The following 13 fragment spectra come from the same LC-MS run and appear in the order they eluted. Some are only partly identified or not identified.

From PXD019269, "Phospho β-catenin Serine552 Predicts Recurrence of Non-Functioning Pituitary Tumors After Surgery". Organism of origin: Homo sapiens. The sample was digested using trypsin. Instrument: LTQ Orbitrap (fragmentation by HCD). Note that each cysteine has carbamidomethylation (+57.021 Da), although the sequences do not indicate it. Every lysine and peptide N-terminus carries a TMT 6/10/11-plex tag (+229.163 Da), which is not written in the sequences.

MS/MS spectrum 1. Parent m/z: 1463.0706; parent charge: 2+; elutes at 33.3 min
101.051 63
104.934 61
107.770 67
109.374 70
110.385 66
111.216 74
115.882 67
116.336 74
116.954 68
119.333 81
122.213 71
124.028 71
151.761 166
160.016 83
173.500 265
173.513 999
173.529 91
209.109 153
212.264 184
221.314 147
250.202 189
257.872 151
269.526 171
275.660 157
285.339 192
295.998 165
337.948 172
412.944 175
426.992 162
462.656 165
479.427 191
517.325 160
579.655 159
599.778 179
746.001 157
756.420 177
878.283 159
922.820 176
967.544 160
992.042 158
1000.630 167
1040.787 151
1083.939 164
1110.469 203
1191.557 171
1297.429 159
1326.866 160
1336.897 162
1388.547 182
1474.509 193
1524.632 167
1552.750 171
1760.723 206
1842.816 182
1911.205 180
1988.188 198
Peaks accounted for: none
Best match: not identified

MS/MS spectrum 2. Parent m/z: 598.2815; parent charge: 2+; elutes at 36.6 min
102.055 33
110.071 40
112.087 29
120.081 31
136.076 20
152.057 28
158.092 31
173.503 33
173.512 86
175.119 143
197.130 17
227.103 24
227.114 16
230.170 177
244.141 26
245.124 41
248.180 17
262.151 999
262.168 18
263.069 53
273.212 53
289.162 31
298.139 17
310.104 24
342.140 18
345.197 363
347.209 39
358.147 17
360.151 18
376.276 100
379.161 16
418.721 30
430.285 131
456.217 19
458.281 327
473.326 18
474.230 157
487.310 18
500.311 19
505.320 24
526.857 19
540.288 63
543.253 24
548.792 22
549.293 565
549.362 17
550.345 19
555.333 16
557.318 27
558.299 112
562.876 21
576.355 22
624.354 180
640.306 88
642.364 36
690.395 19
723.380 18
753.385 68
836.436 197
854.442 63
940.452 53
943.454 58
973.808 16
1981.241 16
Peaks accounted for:
  112.087 R-NH3 immonium
  158.092 y1-NH3+
  175.119 y1+
  230.170 cleaved tag
  244.141 y2-H2O+
  245.124 y2-NH3+
  262.151 y2+
  345.197 b1+
  360.151 y3-NH3+
  430.285 a2+
  456.217 y4-H2O+
  458.281 b2+
  474.230 y4+
  543.253 y5-H3PO4+
  549.293 precursor-H3PO4++
  555.333 b3+
  624.354 b4-H3PO4+
  640.306 y6-H3PO4+
  753.385 y7-H3PO4+
  836.436 b6-H3PO4+
Best match: DLPS[Phospho]PDSR [0.99]

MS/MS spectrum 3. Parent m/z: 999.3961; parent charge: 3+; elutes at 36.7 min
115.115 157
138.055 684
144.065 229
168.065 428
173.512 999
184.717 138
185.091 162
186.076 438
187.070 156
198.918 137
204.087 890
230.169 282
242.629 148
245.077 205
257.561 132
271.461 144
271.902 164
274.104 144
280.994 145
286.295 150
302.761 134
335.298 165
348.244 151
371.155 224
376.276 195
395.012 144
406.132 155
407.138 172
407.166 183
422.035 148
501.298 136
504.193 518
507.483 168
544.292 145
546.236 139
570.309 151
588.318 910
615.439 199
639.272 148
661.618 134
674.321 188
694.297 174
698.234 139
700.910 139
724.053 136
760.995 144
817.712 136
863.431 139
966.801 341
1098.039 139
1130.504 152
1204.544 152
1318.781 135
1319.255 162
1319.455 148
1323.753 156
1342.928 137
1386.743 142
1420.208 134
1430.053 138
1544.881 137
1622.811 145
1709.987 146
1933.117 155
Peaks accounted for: none
Best match: unidentified

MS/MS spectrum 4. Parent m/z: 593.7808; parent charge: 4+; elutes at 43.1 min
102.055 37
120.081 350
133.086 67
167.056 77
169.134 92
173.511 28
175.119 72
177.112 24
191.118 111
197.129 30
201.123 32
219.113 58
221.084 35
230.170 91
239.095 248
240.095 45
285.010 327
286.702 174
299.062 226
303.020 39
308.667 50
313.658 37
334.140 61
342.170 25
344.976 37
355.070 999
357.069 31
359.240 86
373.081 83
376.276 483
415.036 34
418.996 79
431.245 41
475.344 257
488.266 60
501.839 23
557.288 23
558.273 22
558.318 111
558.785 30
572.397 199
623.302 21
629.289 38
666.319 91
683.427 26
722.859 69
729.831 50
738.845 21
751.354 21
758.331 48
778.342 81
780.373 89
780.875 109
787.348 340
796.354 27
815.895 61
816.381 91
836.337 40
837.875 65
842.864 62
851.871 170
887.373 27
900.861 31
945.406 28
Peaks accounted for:
  102.055 E immonium
  230.170 cleaved tag
  286.702 y3++
  376.276 y1+
  431.245 b3+
  475.344 y2+
  488.266 b4+
  557.288 b5-H2O+
  572.397 y3+
  683.427 y4-H2O+
  729.831 b13-H3PO4++
  787.348 b14-H3PO4++
  836.337 b14++
  851.871 b15-H3PO4++
  900.861 b15++
  945.406 b9-H3PO4+
Best match: GSGGSS[Phospho]GDELREDDEPVK [0.55]; alternatively GSGGS[Phospho]SGDELREDDEPVK [0.40]
The site of the modification is ambiguous.

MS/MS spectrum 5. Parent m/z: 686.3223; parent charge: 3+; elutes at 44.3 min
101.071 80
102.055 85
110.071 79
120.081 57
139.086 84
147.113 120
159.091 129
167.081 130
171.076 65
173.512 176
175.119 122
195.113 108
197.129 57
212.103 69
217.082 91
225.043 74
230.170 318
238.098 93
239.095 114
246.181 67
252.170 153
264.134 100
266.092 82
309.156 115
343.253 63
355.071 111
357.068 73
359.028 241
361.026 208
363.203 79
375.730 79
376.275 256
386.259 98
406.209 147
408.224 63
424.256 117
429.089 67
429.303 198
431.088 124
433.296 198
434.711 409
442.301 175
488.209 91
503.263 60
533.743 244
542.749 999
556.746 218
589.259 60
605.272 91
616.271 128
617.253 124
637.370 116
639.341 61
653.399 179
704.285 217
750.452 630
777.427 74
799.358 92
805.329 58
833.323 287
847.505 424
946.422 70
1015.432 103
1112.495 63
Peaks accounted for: none
Best match: no confident match

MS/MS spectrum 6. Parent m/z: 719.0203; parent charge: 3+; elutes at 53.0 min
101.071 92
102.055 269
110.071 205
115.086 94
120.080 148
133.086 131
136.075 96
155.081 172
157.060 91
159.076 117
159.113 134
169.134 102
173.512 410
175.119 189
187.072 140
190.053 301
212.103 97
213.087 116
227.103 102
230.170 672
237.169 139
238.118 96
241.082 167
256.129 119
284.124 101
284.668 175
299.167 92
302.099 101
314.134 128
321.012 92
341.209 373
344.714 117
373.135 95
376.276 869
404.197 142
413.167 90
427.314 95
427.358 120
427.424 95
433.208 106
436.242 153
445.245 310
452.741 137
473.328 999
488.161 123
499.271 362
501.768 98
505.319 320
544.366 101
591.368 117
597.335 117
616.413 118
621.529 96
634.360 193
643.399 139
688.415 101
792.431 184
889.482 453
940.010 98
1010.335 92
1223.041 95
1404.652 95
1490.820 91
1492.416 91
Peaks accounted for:
  102.055 E immonium
  230.170 cleaved tag
  238.118 int. PGT-H2O
  256.129 int. PGT
  284.124 int. EPG
  376.276 y1+
  436.242 y6-H2O++
  445.245 y6++
  499.271 b3-H3PO4+
  505.319 y2+
  634.360 y3+
  792.431 y5+
  889.482 y6+
Best match: EAS[Phospho]PLGSSVEPGTEEK [0.65]; alternatively something else [0.35]

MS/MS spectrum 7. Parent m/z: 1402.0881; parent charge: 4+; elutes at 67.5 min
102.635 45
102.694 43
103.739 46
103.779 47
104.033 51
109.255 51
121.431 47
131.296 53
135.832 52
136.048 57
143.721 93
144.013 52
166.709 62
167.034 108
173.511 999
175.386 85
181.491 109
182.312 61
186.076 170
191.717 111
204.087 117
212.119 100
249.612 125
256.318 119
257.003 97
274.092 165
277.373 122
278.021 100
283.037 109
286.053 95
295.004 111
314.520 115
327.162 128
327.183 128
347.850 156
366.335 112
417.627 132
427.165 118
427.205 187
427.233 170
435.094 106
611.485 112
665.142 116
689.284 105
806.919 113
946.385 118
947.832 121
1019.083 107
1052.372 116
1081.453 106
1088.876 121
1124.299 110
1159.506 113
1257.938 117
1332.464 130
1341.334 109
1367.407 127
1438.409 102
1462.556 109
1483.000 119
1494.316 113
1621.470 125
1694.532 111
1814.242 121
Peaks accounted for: none
Best match: not identified

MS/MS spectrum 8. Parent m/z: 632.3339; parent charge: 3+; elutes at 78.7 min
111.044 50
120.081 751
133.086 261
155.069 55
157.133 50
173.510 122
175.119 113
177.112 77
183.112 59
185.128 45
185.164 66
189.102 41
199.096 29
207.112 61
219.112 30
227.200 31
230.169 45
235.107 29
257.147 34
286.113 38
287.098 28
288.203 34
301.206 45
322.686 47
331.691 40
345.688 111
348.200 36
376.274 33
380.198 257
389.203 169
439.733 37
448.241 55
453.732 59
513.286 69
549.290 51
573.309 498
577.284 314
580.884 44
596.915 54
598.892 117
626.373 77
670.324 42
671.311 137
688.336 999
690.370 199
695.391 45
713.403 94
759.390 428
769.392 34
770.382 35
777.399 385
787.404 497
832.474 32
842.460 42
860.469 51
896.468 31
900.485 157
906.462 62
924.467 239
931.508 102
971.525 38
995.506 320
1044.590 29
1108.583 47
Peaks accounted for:
  175.119 y1+
  230.169 cleaved tag
  453.732 y7-H2O++
  769.392 b5-H2O+
  770.382 b5-NH3+
  787.404 b5+
  900.485 b6+
  924.467 y7+
  971.525 b7+
  995.506 y8+
  1108.583 y9+
Best match: TLDNNLATEAYERR [0.75]; alternatively something else [0.25]

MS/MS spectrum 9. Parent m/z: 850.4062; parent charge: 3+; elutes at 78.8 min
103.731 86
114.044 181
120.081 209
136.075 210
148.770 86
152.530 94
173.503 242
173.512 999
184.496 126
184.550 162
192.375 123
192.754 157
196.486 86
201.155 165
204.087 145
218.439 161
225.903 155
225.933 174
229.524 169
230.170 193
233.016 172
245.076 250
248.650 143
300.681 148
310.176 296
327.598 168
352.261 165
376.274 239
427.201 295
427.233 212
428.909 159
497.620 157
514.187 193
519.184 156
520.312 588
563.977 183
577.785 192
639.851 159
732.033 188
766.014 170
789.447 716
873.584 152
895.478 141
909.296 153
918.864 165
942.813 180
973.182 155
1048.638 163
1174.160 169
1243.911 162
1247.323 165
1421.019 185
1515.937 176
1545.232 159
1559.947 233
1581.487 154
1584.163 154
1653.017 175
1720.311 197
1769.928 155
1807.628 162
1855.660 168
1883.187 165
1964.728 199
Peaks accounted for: none
Best match: unassigned

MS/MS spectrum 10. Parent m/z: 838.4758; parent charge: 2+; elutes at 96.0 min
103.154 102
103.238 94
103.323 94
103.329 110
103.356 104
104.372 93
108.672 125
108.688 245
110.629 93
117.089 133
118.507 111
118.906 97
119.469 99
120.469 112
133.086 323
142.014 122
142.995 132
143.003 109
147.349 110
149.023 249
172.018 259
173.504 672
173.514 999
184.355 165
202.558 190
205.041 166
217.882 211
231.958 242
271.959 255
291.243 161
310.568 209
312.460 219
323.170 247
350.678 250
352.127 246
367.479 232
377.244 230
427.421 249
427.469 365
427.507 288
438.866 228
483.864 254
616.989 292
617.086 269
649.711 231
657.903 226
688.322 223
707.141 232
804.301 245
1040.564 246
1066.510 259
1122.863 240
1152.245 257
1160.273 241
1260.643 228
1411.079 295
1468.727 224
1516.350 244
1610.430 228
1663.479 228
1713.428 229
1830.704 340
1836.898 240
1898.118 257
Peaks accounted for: none
Best match: not identified

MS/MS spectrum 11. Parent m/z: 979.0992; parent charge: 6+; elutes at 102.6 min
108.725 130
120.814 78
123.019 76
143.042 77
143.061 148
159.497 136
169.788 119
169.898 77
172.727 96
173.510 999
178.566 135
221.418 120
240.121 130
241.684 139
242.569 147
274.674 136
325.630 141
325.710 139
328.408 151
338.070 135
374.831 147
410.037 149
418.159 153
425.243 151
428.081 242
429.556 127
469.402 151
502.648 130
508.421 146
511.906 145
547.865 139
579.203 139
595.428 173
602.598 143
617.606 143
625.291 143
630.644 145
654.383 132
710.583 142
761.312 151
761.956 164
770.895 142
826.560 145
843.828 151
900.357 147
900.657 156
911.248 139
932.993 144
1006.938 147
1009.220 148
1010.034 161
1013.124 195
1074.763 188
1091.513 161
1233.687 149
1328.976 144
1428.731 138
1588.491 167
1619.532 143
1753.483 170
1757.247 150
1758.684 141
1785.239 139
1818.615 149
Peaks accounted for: none
Best match: unknown

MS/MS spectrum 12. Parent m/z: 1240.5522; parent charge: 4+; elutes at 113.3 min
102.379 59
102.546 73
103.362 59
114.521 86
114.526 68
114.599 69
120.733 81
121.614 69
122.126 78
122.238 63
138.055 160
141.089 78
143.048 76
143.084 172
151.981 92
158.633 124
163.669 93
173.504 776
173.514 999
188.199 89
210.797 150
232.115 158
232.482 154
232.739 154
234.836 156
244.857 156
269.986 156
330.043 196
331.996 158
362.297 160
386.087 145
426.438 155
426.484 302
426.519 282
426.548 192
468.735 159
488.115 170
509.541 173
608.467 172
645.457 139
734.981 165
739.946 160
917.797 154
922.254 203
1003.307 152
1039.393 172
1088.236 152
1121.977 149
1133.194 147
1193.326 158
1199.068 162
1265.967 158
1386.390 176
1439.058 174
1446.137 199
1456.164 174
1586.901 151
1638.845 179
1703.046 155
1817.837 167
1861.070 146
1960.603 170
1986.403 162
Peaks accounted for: none
Best match: unidentified

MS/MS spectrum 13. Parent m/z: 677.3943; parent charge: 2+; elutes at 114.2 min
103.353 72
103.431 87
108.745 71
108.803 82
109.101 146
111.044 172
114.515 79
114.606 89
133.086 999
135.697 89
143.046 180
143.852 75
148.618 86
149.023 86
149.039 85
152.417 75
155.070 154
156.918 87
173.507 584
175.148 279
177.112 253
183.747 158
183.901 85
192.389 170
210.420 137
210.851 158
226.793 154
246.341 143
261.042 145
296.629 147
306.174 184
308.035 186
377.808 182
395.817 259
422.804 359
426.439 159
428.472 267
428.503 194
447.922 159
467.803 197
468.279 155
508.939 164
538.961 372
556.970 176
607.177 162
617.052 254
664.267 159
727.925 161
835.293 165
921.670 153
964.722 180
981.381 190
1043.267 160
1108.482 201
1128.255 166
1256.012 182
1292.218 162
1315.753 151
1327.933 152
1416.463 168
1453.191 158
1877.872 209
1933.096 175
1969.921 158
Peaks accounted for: none
Best match: unidentified